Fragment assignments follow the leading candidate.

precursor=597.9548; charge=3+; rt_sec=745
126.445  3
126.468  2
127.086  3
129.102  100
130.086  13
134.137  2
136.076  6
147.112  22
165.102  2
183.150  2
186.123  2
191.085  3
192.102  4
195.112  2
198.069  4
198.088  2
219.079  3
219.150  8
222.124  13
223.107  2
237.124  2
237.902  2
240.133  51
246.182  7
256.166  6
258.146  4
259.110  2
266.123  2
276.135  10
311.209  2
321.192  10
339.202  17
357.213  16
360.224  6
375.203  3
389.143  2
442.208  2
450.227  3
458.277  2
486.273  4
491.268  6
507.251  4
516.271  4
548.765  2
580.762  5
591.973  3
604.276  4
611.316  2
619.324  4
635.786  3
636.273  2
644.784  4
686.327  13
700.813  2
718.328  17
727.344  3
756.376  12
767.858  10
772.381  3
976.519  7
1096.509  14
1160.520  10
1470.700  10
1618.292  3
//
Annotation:
129.102 → y1-H2O
240.133 → b2-H2O
147.112 → y1
718.328 → y11^2
339.202 → b3-H2O
357.213 → b3
130.086 → y1-NH3
686.327 → y11-CH4SO^2
756.376 → y6
1160.520 → y9
276.135 → internal-FQ
767.858 → y12^2
246.182 → y2
491.268 → y4
360.224 → y3
580.762 → y9^2
619.324 → y5
507.251 → y8^2
486.273 → b4-H2O
644.784 → y10^2
258.146 → b2
375.203 → internal-VFQ
635.786 → y10-H2O^2
636.273 → y10-NH3^2
266.123 → internal-QH
548.765 → y9-CH4SO^2
Interpretation: EKVFQM(ox)EQHQMNVK (confident)
Modifications: oxidation on M6
Calculated monoisotopic mass: 1790.8444 Da
Mass error: -1.0 ppm
Backbone bonds with an ion: 11 of 13
Organism: Sordaria macrospora
Measured neutral mass: 1790.843 Da

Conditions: Material from Sordaria macrospora was analysed. Proteins were digested with trypsin.